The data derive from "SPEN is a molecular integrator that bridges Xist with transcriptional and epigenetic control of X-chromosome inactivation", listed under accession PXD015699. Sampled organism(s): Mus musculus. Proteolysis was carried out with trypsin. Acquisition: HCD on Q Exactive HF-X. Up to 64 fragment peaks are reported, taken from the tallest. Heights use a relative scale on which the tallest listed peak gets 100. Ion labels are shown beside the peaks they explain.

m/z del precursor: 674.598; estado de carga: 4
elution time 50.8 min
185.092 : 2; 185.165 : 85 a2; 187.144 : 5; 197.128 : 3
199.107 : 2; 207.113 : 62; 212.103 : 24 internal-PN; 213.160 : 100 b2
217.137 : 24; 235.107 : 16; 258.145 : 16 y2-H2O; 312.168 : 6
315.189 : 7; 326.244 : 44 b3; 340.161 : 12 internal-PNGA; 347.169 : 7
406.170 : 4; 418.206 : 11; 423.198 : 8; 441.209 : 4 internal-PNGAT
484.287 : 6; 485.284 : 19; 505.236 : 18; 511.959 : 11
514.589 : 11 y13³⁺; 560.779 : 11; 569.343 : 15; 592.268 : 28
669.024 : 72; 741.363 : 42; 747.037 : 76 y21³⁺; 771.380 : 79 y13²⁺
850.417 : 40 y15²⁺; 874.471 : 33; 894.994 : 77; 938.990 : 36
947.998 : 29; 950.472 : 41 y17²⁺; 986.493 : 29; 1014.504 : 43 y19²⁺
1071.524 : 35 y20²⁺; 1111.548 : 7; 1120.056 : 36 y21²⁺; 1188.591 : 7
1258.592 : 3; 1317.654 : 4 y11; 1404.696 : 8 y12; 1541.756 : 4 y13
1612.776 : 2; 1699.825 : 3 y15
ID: IVLMPNGATVSAHSEENTRGELLEK (very likely, 90%)
Mods: none
Formula: C114H191N33O40S
Monoisotopic mass: 2694.3647 Da
Precursor neutral mass: 2694.363 Da